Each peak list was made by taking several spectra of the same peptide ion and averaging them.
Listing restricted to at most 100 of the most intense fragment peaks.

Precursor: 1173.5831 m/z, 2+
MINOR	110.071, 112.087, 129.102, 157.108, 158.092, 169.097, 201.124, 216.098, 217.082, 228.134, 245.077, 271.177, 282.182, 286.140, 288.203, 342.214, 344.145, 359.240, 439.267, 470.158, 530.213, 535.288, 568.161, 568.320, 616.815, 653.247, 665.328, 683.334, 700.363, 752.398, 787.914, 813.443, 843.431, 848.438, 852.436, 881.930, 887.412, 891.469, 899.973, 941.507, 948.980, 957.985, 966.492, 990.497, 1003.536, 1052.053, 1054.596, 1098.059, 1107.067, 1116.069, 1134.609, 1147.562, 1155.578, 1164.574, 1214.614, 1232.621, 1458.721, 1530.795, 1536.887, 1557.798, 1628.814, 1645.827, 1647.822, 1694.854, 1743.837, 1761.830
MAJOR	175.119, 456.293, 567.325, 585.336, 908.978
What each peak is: y(1) +R 175.119; y(2) +L 288.203; y(3) +A 359.240; y(4) +P 456.293; y(5) +E 585.336; y(6) +D 700.363; y(7) +I 813.443; y(8) +Q 941.507; y(9) +I 1054.596; y(15) 1536.887; y(18)++ +D(+37.96)LE 966.492; y(21)++ +EVA 1116.069; b(2) +DE 245.077; b(3) +V 344.145; b(5) +AD(+37.96) 568.161; b(17) 1761.830; y(1)-H2O 157.108; y(1)-NH3 158.092; y(2)-NH3 271.177; y(3)-NH3 342.214; y(4)-NH3 439.267; y(5)-H2O 567.325; y(6)-NH3 683.334; y(18)-NH3++ 957.985; y(21)-H2O++ 1107.067; a(2) 217.082; p-H2O++ 1164.574; internal PA 169.097; internal GIG 228.134; internal PAL 282.182; R-NH3 immonium 112.087; y(5)-H2O isotope 568.320
Top hit: DEVADLEAAGIGIIQIDEPALR with a potassium ion in place of a proton (+37.956 Da); the site is not settled (0.99)

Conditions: Sample organism: Escherichia coli. Fragmentation | HCD.